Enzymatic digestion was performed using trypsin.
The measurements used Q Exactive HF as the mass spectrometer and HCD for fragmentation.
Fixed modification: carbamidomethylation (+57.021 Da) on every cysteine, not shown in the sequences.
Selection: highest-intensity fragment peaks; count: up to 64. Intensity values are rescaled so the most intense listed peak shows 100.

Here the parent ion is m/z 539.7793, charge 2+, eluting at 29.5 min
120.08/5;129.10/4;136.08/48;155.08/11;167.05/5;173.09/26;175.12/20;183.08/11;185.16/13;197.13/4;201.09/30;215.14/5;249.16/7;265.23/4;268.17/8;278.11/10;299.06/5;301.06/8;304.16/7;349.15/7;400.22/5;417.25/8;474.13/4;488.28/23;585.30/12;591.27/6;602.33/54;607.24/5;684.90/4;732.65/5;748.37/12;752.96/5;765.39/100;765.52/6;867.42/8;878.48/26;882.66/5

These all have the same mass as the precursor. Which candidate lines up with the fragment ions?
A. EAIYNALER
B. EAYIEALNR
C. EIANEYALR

Selected: A, EAIYNALER.

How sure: 99%
Peak assignments:
| m/z | ion |
|---|---|
| 765.39 | y6 |
| 602.33 | y5 |
| 136.08 | Y immonium |
| 201.09 | b2 |
| 878.48 | y7 |
| 173.09 | a2 |
| 488.28 | y4 |
| 175.12 | y1 |
| 585.30 | y5-NH3 |
| 748.37 | y6-NH3 |
| 183.08 | b2-H2O |
| 278.11 | int YN |
| 417.25 | y3 |
| 304.16 | y2 |
| 349.15 | int YNA |
| 591.27 | b5 |
| 400.22 | y3-NH3 |